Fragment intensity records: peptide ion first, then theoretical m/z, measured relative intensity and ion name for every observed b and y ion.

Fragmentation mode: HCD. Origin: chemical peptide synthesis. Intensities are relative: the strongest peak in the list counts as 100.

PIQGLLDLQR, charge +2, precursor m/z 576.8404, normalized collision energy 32
175.119 (19) (y1);
211.144 (63) (b2);
303.178 (7) (y2);
322.690 (2) (y5²⁺);
339.203 (38) (b3);
396.224 (13) (b4);
416.262 (29) (y3);
471.772 (8) (y8²⁺);
509.308 (6) (b5);
531.289 (27) (y4);
644.373 (36) (y5);
737.419 (3) (b7);
757.457 (15) (y6);
814.478 (83) (y7);
942.537 (100) (y8);
1055.621 (18) (y9)

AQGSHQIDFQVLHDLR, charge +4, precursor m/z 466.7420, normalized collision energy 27
175.119 (3) (y1);
200.103 (10) (b2);
270.648 (8) (y4²⁺);
288.203 (19) (y2);
327.190 (3) (y5²⁺);
376.724 (3) (y6²⁺);
403.230 (100) (y3);
419.196 (1) (b8²⁺);
440.754 (1) (y7²⁺);
507.604 (11) (y12³⁺);
514.288 (8) (y8²⁺);
536.615 (3) (y13³⁺);
540.289 (16) (y4);
555.622 (44) (y14³⁺);
571.801 (5) (y9²⁺);
598.308 (3) (y15³⁺);
628.343 (7) (y10²⁺);
653.373 (14) (y5);
692.373 (6) (y11²⁺);
752.441 (7) (y6)

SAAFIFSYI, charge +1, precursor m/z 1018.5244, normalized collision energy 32
132.102 (1) (y1);
159.076 (15) (b2);
230.114 (100) (b3);
295.165 (18) (y2);
377.182 (85) (b4);
382.197 (4) (y3);
490.266 (20) (b5);
529.266 (2) (y4);
637.334 (2) (b6);
724.366 (2) (b7)

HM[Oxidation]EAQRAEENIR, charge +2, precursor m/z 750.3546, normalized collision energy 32
175.119 (100) (y1);
285.102 (10) (b2);
402.246 (61) (y3);
414.144 (10) (b3);
531.289 (62) (y4);
543.786 (85) (y9²⁺);
608.307 (27) (y10²⁺);
613.240 (10) (b5);
663.299 (9) (b11²⁺);
731.368 (45) (y6);
969.421 (9) (b8);
1098.463 (10) (b9)

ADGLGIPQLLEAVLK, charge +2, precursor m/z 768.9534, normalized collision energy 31
147.113 (4) (y1);
187.071 (3) (b2);
244.093 (13) (b3);
260.197 (4) (y2);
357.177 (6) (b4);
359.265 (2) (y3);
414.198 (14) (b5);
430.302 (6) (y4);
505.816 (6) (y9²⁺);
527.282 (6) (b6);
559.345 (4) (y5);
672.429 (5) (y6);
785.513 (6) (y7);
913.572 (2) (y8);
1010.624 (100) (y9);
1123.708 (3) (y10);
1180.730 (13) (y11)

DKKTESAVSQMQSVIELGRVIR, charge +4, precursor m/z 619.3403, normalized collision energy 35
175.119 (38) (y1);
244.129 (7) (b2);
288.203 (3) (y2);
300.701 (2) (y5²⁺);
301.661 (1) (b5²⁺);
319.206 (1) (y8³⁺);
345.177 (3) (b6²⁺);
357.243 (11) (y6²⁺);
372.224 (3) (b3);
380.695 (11) (b7²⁺);
387.271 (2) (y3);
421.764 (7) (y7²⁺);
423.926 (1) (y11³⁺);
430.230 (12) (b8²⁺);
467.606 (2) (y12³⁺);
473.746 (7) (b9²⁺);
478.306 (24) (y8²⁺);
527.840 (21) (y9²⁺);
537.775 (9) (b10²⁺);
539.303 (1) (y14³⁺);
571.356 (97) (y10²⁺);
602.314 (6) (b5);
635.385 (100) (y11²⁺);
667.324 (2) (b12²⁺);
689.346 (5) (b6);
700.906 (99) (y12²⁺);
713.478 (2) (y6);
744.411 (5) (y20³⁺);
760.375 (22) (b14²⁺);
760.384 (22) (b7);
764.935 (30) (y13²⁺);
808.451 (66) (y14²⁺);
857.985 (7) (y15²⁺);
859.452 (11) (b8);
893.504 (1) (y16²⁺);
937.020 (2) (y17²⁺);
946.484 (3) (b9);
1074.543 (3) (b10)

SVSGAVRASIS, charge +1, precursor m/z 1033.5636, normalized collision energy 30
402.198 (31) (b5);
657.368 (51) (b7);
728.405 (13) (b8);
815.437 (17) (b9);
928.521 (100) (b10);
946.532 (62) (y10)

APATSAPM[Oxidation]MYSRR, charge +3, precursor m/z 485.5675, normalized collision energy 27
169.097 (26) (b2);
175.119 (6) (y1);
240.134 (6) (b3);
341.182 (2) (b4);
478.726 (6) (y7²⁺);
514.244 (6) (y8²⁺);
557.760 (24) (y9²⁺);
581.315 (1) (y4);
608.284 (62) (y10²⁺);
643.803 (100) (y11²⁺);
692.329 (18) (y12²⁺);
1383.651 (1) (y12)

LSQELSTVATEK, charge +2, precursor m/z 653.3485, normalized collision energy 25
147.113 (6) (y1);
201.123 (16) (b2);
276.155 (7) (y2);
329.182 (9) (b3);
377.203 (18) (y3);
424.740 (2) (y8²⁺);
448.240 (29) (y4);
458.225 (38) (b4);
547.309 (12) (y5);
553.290 (53) (y10²⁺);
571.309 (18) (b5);
596.806 (23) (y11²⁺);
648.356 (28) (y6);
658.341 (4) (b6);
735.388 (100) (y7);
759.388 (1) (b7);
848.472 (65) (y8);
858.457 (2) (b8);
929.494 (2) (b9);
977.515 (66) (y9);
1030.542 (1) (b10);
1105.573 (20) (y10);
1159.584 (1) (b11);
1192.606 (17) (y11)

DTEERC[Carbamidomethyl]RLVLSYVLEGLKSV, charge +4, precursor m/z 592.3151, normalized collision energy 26
118.086 (2) (y1);
205.118 (3) (y2);
316.684 (2) (y6²⁺);
333.213 (7) (y3);
373.226 (9) (y7²⁺);
422.761 (1) (y8²⁺);
446.297 (3) (y4);
503.319 (27) (y5);
632.361 (28) (y6);
636.822 (1) (b10²⁺);
680.338 (13) (b11²⁺);
745.445 (20) (y7);
750.391 (4) (b19³⁺);
761.870 (81) (b12²⁺);
811.404 (100) (b13²⁺);
844.514 (1) (y8);
867.946 (28) (b14²⁺);
960.978 (2) (b16²⁺);
1017.520 (3) (b17²⁺)